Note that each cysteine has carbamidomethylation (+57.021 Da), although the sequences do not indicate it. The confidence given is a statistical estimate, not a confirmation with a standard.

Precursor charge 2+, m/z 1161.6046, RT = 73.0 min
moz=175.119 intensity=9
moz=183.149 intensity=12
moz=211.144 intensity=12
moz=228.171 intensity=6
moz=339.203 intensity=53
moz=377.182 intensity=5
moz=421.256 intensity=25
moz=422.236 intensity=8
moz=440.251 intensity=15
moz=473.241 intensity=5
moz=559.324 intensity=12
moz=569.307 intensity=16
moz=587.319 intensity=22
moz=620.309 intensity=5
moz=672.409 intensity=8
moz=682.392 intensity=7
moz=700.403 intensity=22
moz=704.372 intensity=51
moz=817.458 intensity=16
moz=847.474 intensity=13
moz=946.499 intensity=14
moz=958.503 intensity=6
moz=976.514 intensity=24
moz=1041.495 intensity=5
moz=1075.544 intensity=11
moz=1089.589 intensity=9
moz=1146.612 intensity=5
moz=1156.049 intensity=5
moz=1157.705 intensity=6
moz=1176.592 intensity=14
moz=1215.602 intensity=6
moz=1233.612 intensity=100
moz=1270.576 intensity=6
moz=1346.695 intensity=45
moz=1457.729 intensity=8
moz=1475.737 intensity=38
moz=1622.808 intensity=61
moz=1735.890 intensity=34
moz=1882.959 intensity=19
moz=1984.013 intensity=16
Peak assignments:
175.119 → y1
421.256 → y3
704.372 → y6
817.458 → y7
946.499 → y8
1075.544 → y9
1176.592 → y10
1233.612 → y11
1346.695 → y12
1475.737 → y13
1622.808 → y14
1735.890 → y15
1882.959 → y16
1984.013 → y17
211.144 → b2
339.203 → b3
440.251 → b4
587.319 → b5
700.403 → b6
847.474 → b7
976.514 → b8
1089.589 → b9
1146.612 → b10
1215.602 → y11-H2O
1457.729 → y13-H2O
422.236 → b4-H2O
569.307 → b5-H2O
682.392 → b6-H2O
958.503 → b8-H2O
183.149 → a2
559.324 → a5
672.409 → a6
377.182 → int(QTF)
Match: PLQTFLFEIGTEELPADFVR
Estimated probability: 99%
Modified residues: none
Molecular formula: C109H164N24O32
Backbone bonds with an ion: 15 of 19
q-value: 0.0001
Taxon: Synechocystis sp.

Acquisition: Taxonomy: Synechocystis sp. PCC 6803 substr. GT-I. The sample: strain: PCC 6803 substrain GT-I; material: cells; medium: BG-11; setting: turbidostat photobioreactor, artificial day-night light regime, 7% CO2. The proteins underwent trypsin digestion. Run on Q Exactive HF, fragmented with HCD.